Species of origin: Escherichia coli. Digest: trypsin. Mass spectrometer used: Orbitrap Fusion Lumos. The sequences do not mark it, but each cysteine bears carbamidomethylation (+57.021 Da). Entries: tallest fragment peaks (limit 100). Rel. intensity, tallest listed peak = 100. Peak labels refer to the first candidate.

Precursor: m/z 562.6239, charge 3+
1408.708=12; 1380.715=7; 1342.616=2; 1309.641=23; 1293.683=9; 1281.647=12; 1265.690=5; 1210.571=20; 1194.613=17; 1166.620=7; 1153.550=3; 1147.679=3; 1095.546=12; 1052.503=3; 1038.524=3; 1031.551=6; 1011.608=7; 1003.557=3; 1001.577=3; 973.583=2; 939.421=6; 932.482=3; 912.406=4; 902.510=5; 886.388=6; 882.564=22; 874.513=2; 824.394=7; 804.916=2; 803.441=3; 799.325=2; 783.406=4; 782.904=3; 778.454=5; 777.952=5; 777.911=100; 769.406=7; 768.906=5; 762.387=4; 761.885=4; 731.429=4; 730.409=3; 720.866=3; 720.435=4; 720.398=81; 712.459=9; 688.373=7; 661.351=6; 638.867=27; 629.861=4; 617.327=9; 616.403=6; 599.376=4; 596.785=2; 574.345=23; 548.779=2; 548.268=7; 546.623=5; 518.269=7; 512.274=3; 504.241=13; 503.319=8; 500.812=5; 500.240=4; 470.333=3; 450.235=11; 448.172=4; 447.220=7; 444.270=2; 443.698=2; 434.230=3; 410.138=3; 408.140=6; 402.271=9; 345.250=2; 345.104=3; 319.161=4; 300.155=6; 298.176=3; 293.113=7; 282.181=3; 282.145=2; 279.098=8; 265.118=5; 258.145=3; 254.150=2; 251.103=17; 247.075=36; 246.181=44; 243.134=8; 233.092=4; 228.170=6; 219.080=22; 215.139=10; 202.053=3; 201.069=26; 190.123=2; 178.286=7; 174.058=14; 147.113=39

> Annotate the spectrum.
147.113 → y1 +K
246.181 → y2 +V
345.250 → y3 +V
402.271 → y4 +G
503.319 → y5 +T
616.403 → y6 +I
731.429 → y7 +D
444.270 → y8(2+) +R
500.812 → y9(2+) +L
1147.679 → y10 +F
574.345 → y10(2+)
638.867 → y11(2+) +E
720.398 → y12(2+) +Y
777.911 → y13(2+) +D
247.075 → b2 +MD
410.138 → b3 +Y
228.170 → y2-H2O
599.376 → y6-NH3
629.861 → y11-H2O(2+)
768.906 → y13-H2O(2+)
769.406 → y13-NH3(2+)
219.080 → a2
215.139 → internal-IT
251.103 → internal-DY-CO
258.145 → internal-TGV
265.118 → internal-YE-CO
279.098 → internal-DY
293.113 → internal-YE
408.140 → internal-DYE

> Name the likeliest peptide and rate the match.
#1 MDYEFLRDITGVVK - secure